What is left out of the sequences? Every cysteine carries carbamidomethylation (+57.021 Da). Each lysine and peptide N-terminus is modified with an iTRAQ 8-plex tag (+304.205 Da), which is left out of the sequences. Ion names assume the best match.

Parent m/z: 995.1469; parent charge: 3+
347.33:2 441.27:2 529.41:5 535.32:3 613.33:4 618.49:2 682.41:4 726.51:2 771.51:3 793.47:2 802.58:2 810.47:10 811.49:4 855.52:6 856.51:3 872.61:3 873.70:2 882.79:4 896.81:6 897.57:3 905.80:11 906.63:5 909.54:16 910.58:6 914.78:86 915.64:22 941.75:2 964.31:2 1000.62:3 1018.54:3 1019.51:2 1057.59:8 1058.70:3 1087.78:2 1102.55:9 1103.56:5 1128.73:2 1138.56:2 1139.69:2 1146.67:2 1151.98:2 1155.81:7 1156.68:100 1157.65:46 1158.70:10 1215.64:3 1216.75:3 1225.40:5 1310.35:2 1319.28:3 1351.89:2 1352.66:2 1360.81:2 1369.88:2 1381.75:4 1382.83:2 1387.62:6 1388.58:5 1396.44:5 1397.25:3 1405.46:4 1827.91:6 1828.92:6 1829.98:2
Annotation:
  347.33 y3+ +TAR
  535.32 y5+ +ST
  682.41 y6+ +M[+15.9949]
  810.47 y7+ +Q
  1102.55 y9+ +EY
  1215.64 y10+ +L
  1387.62 y12+ +GD
  1827.91 y16+
  914.78 y16++
  771.51 b4+
  872.61 b5+ +T
  1000.62 b6+ +Q
  1057.59 b7+ +G
  1156.68 b8+ +V
  1381.75 b10+ +PQ
  941.75 b15++
  1087.78 b17++ +EY
  1319.28 b21++
  1369.88 b22++ +T
  1405.46 b23++ +A
  1138.56 b8-H2O+
  1310.35 b21-H2O++
  905.80 y16-H2O++ or y16-NH3++
  811.49 y7+ 13C
  873.70 b5+ 13C
  1058.70 b7+ 13C
  1103.56 y9+ 13C
  1157.65 b8+ 13C
  1216.75 y10+ 13C
  1382.83 b10+ 13C
  1388.58 y12+ 13C
  1828.92 y16+ 13C
Proposed peptides: {"TTTYTQGVPQSQGDLEYQM[+15.9949]STTAR": "99%"}
Elemental formula: C118[13C]7H199N34[15N]O47S
Calculated mass: 2982.4183 Da
Error: +0.2 ppm
Explained intensity: 71%
Measured neutral mass: 2982.419 Da

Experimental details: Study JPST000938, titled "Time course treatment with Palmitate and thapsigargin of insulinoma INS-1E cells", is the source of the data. The sample derives from Rattus rattus. Conditions of this sample: material: INS-1E insulinoma cells; strain: INS-1E. The digestion used trypsin. The instrument was LTQ Orbitrap Velos, and the fragmentation method was CID. Fragment masses are of low resolution, good to about 0.5 m/z.